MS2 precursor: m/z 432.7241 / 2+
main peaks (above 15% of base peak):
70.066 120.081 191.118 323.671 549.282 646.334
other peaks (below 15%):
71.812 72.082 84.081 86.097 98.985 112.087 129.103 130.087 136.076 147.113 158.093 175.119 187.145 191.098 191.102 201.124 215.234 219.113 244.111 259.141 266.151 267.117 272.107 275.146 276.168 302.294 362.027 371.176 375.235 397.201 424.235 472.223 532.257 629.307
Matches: {"AFPC[+71.0371]VTR": "90%"}
Mods: propionamide on C4 | Molecular formula: C38H61N11O10S | Precursor error: +1.5 ppm | Explained intensity: 90% | Cleavages seen: 6 of 6 | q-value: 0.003 | Source protein: Eukaryotic elongation factor-1 B gamma (EEF1Bgamma, D7G6C4) | Protein positions: 181-187 | Organism: Ectocarpus siliculosus | Observed mass: 863.434 Da | Order not shown by the fragments: none
Interpreted peaks:
  323.67 y(5)++
  191.12 a(2)
  120.08 immonium F
  646.33 y(5)
  549.28 y(4)
  70.07 immonium P
  375.24 y(3)
  219.11 b(2)
  175.12 y(1)
  244.11 internal PC[+71.0371]-CO
  272.11 internal PC[+71.0371]
  276.17 y(2)
  371.18 internal PC[+71.0371]V
  201.12 internal VT
  72.08 immonium V
  397.20 y(6)++
  158.09 y(1)-NH3
  629.31 y(5)-NH3
  532.26 y(4)-NH3
  112.09 immonium R-NH3
  275.15 y(4)++
  259.14 y(2)-NH3
  472.22 internal PC[+71.0371]VT

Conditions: Sample from Ectocarpus siliculosus. Sample conditions: strain: Ec32; material: histones from isolated nuclei; extract: acid-extracted histones, SDS-PAGE gel band, protease digest. The digestion used trypsin. Instrument = Q Exactive HF-X; fragmentation = HCD.